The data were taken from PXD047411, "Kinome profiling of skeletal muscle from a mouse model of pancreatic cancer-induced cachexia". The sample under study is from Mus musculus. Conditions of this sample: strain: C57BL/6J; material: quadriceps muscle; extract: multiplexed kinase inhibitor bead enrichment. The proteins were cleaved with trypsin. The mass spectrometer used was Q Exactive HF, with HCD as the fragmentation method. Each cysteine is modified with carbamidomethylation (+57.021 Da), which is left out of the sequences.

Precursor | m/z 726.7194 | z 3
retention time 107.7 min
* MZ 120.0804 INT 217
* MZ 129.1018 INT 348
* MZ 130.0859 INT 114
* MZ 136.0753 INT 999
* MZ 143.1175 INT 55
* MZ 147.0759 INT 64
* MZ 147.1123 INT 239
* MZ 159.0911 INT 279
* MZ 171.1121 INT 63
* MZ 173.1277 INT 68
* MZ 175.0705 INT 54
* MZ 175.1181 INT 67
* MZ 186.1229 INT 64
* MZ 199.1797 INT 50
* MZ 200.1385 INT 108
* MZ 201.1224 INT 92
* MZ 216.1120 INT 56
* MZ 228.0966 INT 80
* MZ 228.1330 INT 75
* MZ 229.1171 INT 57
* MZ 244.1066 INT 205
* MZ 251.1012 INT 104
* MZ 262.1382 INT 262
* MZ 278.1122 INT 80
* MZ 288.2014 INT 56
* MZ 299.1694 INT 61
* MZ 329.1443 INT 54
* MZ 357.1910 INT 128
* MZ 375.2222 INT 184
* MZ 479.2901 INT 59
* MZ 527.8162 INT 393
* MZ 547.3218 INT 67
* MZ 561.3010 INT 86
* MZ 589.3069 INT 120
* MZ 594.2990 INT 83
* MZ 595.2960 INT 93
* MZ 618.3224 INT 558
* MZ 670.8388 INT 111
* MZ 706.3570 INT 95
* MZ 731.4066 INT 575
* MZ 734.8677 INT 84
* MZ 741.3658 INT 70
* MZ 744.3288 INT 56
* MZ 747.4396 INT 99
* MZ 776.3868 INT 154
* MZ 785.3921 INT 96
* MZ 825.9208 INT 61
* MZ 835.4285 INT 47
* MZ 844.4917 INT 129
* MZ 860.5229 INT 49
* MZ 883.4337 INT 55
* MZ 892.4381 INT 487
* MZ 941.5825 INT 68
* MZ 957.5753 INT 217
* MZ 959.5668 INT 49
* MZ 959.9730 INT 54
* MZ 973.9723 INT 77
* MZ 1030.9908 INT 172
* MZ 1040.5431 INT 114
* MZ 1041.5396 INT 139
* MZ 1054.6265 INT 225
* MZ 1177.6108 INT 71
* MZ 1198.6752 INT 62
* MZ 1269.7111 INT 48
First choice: SSATFQSTVAGSPPISITWLK [probable, 90%]
Modifications: none
Matched intensity: 30%
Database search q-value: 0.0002
Source protein: Titin (Ttn, A2ASS6)
Protein's organism: Mus musculus
What each peak is: 147.1123 is y1 | 547.3218 is y4 | 747.4396 is y6 | 860.5229 is y7 | 957.5753 is y8 | 479.2901 is y8 2+ | 1054.6265 is y9 | 527.8162 is y9 2+ | 1198.6752 is y11 | 1269.7111 is y12 | 175.0705 is b2 | 129.1018 is y1-H2O | 130.0859 is y1-NH3 | 228.0966 is b3-H2O | 329.1443 is b4-H2O | 147.0759 is a2 | 228.1330 is internal-VAG | 120.0804 is imm F | 159.0911 is imm W
Probably co-isolated: GKAEAHFSLVHYAGTVDYNIIGWLDK, 4+, precursor 726.87. Ions: 186.1229 is b2 | 262.1382 is y2 | 375.2222 is y3 | 561.3010 is y4 | 594.2990 is b6 | 618.3224 is y5 | 731.4066 is y6 | 741.3658 is b7 | 844.4917 is y7 | 1040.5431 is b10 | 1177.6108 is b11